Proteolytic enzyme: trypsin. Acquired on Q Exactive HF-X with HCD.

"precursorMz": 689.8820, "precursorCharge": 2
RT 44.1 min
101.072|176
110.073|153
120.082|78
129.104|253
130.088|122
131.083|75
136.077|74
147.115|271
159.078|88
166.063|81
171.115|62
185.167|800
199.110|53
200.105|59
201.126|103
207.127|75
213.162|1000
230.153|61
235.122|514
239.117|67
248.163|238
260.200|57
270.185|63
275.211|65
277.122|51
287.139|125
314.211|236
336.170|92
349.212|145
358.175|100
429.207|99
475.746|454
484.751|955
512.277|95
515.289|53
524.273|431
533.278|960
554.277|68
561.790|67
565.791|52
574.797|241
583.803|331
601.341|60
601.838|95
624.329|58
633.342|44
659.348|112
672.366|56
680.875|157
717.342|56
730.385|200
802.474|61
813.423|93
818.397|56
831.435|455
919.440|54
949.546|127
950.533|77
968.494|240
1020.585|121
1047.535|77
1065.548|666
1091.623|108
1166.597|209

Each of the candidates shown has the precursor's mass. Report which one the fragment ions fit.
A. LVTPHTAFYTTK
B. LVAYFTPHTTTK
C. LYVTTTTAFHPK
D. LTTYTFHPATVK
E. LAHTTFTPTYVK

A, namely LVTPHTAFYTTK. Matched b and y ions by option: 16 for A, 7 for B, 2 for C, 2 for D and 3 for E.

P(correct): 99%
Annotation:
110.073 Imm-H
120.082 Imm-F
129.104 y1-H2O
130.088 y1-NH3
136.077 Imm-Y
147.115 y1
171.115 internal-TP-CO
185.167 a2
199.110 internal-TP
201.126 internal-VT
207.127 internal-PH-CO
213.162 b2
230.153 y2-H2O
235.122 internal-PH
239.117 internal-HT
248.163 y2
314.211 b3
336.170 internal-TPH
349.212 y3
475.746 y8-H2O++
484.751 y8++
512.277 y4
524.273 y9-H2O++
533.278 y9++
554.277 internal-PHTAF
574.797 y10-H2O++
583.803 y10++
624.329 y11-H2O++
633.342 y11++
659.348 y5
680.875 precursor-H2O++
717.342 internal-PHTAFY
730.385 y6
813.423 y7-H2O
831.435 y7
968.494 y8
1047.535 y9-H2O
1065.548 y9
1166.597 y10